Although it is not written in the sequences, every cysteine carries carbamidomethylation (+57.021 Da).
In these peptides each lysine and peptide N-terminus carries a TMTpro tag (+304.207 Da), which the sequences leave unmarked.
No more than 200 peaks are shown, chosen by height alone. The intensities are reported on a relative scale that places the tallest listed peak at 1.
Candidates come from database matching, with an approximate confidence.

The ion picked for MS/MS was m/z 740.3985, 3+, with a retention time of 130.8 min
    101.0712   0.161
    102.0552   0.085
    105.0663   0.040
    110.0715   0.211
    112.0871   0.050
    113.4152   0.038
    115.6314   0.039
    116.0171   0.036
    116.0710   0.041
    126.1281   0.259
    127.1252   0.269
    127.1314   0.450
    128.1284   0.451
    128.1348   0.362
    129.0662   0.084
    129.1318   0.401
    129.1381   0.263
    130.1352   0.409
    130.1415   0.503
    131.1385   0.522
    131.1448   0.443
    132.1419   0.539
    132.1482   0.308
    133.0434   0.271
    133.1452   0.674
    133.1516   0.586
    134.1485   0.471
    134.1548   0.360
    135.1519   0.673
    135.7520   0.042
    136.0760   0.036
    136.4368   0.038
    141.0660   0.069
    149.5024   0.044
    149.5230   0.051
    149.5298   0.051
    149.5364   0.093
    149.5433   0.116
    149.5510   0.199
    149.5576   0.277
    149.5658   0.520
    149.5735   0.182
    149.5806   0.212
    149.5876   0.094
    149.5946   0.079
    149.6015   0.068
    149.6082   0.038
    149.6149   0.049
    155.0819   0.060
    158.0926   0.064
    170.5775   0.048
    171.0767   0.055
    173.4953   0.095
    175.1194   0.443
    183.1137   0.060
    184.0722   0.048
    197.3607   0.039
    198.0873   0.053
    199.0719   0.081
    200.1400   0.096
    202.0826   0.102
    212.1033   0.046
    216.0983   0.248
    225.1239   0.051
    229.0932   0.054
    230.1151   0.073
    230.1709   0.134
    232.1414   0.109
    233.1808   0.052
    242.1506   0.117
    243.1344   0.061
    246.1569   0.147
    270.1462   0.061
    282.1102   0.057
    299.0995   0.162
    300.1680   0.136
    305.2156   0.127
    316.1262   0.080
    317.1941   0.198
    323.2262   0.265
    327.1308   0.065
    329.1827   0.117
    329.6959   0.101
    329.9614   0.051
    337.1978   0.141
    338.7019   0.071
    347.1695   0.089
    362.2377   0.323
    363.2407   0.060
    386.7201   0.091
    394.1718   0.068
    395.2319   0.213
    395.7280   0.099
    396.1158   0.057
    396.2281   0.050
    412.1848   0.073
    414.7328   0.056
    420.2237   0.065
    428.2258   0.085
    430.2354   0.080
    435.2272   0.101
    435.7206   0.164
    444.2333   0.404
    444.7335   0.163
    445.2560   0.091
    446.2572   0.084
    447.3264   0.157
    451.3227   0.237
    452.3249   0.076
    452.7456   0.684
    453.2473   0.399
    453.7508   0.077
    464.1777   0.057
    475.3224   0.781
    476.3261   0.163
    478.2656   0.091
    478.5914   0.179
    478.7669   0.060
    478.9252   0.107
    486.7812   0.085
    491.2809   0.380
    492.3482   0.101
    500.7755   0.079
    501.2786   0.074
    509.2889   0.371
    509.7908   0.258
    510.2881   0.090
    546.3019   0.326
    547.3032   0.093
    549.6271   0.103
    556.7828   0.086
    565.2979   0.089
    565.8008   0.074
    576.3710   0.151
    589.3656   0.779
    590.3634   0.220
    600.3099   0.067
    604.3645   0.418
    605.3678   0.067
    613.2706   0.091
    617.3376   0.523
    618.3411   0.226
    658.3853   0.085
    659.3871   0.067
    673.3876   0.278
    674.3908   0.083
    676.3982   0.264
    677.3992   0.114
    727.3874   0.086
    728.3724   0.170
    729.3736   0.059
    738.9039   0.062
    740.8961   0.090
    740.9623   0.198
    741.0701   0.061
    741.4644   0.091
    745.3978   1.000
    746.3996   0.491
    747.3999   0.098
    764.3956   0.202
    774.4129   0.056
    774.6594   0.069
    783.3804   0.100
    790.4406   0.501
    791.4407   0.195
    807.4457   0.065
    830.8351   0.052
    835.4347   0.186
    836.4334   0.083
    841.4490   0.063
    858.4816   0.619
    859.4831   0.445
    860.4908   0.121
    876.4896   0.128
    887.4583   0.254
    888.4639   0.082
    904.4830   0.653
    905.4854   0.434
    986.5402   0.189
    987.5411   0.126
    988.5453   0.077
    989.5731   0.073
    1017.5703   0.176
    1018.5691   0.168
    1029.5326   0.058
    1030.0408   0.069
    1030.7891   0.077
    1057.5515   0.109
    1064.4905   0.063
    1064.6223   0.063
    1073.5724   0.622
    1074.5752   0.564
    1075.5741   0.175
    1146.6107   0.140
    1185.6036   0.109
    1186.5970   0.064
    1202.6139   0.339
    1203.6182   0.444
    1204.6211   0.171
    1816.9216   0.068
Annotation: 175.1194 y1, 246.1569 y2, 317.1941 y3, 445.2560 y4, 546.3019 y5, 617.3376 y6, 745.3978 y7, 858.4816 y8, 986.5402 y9, 1073.5724 y10, 1202.6139 y11, 362.2377 b1, 475.3224 b2, 589.3656 b3, 676.3982 b4, 790.4406 b5, 904.4830 b6, 1017.5703 b7, 1146.6107 b8, 158.0926 y1-NH3, 300.1680 y3-NH3, 428.2258 y4-NH3, 600.3099 y6-NH3, 727.3874 y7-H2O, 728.3724 y7-NH3, 841.4490 y8-NH3, 658.3853 b4-H2O, 887.4583 b6-NH3, 447.3264 a2, 876.4896 a6, 989.5731 a7, 184.0722 internal NS-H2O, 198.0873 internal SQ-H2O, 202.0826 internal NS, 212.1033 internal TQ-H2O, 216.0983 internal SQ, 225.1239 internal LE-H2O, 229.0932 internal NN, 230.1151 internal TQ, 242.1506 internal QL, 243.1344 internal LE, 316.1262 internal NSN, 329.1827 internal SQL, 101.0712 Q immonium, 102.0552 E immonium, 112.0871 R-NH3 immonium, 305.2156 tag ion, 126.1281 reporter ion, 127.1252 reporter ion, 127.1314 reporter ion, 128.1284 reporter ion, 128.1348 reporter ion, 129.1318 reporter ion, 129.1381 reporter ion, 130.1352 reporter ion, 130.1415 reporter ion, 131.1385 reporter ion, 131.1448 reporter ion, 132.1419 reporter ion, 132.1482 reporter ion, 133.1452 reporter ion, 133.1516 reporter ion, 134.1485 reporter ion, 134.1548 reporter ion, 135.1519 reporter ion, 363.2407 b1 M+1, 476.3261 b2 M+1, 547.3032 y5 M+1, 590.3634 b3 M+1, 618.3411 y6 M+1, 659.3871 b4-H2O M+1, 677.3992 b4 M+1, 729.3736 y7-NH3 M+1, 746.3996 y7 M+1, 747.3999 y7 M+2, 791.4407 b5 M+1, 859.4831 y8 M+1, 860.4908 y8 M+2, 888.4639 b6-NH3 M+1, 905.4854 b6 M+1, 987.5411 y9 M+1, 988.5453 y9 M+2, 1018.5691 b7 M+1, 1074.5752 y10 M+1, 1075.5741 y10 M+2, 1203.6182 y11 M+1, 1204.6211 y11 M+2
What it could be:
#1 GINSNNLESQLQATQAAR 99%
Mods: only the fixed ones | Formula: C85[13C]7H156N28[15N]2O33 | Intensity explained: 63% | Bonds covered: 17 of 17 | From protein: Importin subunit alpha-1 (Kpna2, P52293) | Protein positions: 84-101 | Species: Mus musculus | Residues whose order the peaks leave open: none

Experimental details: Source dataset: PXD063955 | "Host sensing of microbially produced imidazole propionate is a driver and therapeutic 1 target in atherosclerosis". Material from Mus musculus was analysed. Peptides were generated by digestion with trypsin. Spectra were acquired by HCD fragmentation; the instrument was Orbitrap Fusion.